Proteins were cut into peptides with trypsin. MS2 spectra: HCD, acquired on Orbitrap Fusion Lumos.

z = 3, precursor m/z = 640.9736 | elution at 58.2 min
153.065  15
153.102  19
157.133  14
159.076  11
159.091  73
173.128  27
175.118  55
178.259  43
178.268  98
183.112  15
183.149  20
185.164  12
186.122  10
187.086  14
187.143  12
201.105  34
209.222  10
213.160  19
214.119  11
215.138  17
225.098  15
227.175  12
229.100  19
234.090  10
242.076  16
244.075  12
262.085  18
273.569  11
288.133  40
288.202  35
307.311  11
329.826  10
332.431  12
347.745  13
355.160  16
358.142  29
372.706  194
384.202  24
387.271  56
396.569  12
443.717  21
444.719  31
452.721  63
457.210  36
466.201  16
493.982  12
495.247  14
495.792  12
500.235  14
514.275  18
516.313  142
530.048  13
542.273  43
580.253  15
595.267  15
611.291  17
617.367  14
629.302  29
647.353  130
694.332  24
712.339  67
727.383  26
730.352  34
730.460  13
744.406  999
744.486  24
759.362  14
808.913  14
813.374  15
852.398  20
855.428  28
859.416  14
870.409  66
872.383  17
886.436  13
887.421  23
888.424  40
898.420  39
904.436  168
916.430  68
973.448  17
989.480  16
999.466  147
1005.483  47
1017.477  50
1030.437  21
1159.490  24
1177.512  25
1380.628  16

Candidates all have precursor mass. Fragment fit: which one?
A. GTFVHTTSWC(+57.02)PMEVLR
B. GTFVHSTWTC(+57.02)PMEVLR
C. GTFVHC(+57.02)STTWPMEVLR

GTFVHSTWTC(+57.02)PMEVLR, choice B.

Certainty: 99%
Matched peaks: 175.118 [y1], 288.202 [y2], 387.271 [y3], 516.313 [y4], 647.353 [y5], 744.406 [y6], 372.706 [y6 2+], 904.436 [y7], 452.721 [y7 2+], 1005.483 [y8], 159.076 [b2], 542.273 [b5], 629.302 [b6], 730.352 [b7], 916.430 [b8], 1017.477 [b9], 1177.512 [b10], 727.383 [y6-NH3], 443.717 [y7-H2O 2+], 288.133 [b3-H2O], 611.291 [b6-H2O], 712.339 [b7-H2O], 898.420 [b8-H2O], 999.466 [b9-H2O], 500.235 [b9-H2O 2+], 1159.490 [b10-H2O], 580.253 [b10-H2O 2+], 514.275 [a5], 989.480 [a9], 185.164 [internal VL-CO], 201.105 [internal PM-CO], 213.160 [internal VL], 225.098 [internal HS], 229.100 [internal PM], 234.090 [internal TC(+57.02)-CO], 244.075 [internal TC(+57.02)-H2O], 262.085 [internal TC(+57.02)], 358.142 [internal PME], 384.202 [internal FVH], 457.210 [internal PMEV], 159.091 [imm W]